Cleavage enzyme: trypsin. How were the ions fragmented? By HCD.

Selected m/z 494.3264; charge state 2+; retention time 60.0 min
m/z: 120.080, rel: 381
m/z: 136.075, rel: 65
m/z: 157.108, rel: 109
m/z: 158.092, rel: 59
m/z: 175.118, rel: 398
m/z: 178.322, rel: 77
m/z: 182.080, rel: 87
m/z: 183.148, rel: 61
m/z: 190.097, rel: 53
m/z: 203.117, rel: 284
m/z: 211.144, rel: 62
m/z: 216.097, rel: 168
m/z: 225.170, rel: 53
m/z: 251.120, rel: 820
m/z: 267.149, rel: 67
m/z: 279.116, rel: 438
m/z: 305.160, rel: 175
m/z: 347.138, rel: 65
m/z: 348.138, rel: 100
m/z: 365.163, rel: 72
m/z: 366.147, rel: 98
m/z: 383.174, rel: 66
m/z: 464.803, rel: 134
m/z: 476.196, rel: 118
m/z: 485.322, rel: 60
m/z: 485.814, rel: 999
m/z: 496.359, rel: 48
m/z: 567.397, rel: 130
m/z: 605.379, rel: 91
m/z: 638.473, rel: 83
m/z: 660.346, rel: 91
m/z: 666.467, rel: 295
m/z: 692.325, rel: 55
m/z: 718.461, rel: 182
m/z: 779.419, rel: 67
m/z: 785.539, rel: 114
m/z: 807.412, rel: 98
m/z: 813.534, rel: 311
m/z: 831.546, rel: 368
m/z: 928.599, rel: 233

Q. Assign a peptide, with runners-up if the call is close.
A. RLIIAVFR
Chance of being right: 0.99
Other candidates: none

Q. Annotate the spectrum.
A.
ion	m/z
y1	175.12
y5	605.38
y6	718.46
y7	831.55
b4	496.36
b5	567.40
b6	666.47
b7	813.53
y1-H2O	157.11
y1-NH3	158.09
y2-NH3	305.16
a6	638.47
a7	785.54
parent-H2O^2	485.32
parent-NH3^2	485.81
Imm-F	120.08